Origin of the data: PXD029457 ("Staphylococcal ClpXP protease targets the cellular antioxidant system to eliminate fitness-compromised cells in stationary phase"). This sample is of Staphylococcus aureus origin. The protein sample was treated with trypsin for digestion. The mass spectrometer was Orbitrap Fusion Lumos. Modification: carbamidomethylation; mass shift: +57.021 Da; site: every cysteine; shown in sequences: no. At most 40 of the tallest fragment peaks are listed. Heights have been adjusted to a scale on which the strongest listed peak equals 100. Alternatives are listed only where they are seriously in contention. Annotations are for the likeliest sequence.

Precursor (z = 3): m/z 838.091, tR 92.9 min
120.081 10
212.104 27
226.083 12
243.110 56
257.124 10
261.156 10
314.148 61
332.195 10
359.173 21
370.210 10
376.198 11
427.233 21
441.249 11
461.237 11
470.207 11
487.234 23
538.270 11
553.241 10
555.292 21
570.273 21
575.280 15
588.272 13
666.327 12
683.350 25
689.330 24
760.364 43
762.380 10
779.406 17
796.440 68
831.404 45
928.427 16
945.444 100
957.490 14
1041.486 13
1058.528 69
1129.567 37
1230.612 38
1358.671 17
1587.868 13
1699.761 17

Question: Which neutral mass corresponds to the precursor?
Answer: (m/z − 1.00728) × 3 = 2511.251 Da.

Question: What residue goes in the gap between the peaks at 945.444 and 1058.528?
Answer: The match is leucine or isoleucine (L/I): gap 113.084, residue mass 113.084.

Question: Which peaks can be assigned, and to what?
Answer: imm. F 120.081; int(PN) 212.104; b2-17 226.083; b2 243.110; int(QQ) 257.124; y2 261.156; b3 314.148; y3 332.195; int(PNF) 359.173; int(LQQ) 370.210; b4 427.233; int(QALQ) 441.249; y4 461.237; int(PNFQ) 487.234; b5-17 538.270; b5 555.292; y5 575.280; b6-17 666.327; b6 683.350; y6 689.330; y7 760.364; b7-17 779.406; b7 796.440; y8 831.404; y9-17 928.427; y9 945.444; y10 1058.528; y11 1129.567; y12 1230.612; y13 1358.671

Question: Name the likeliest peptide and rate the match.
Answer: NQALQQLPNFQTALNAANNEANK [near certain]

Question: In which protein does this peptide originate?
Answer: Lipoprotein (EIH03_02705, A0AB37XUH0), residues 135 to 157 (other genes whose proteins hold it: 1).

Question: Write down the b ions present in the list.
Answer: b2, b3, b4, b5, b6 and b7.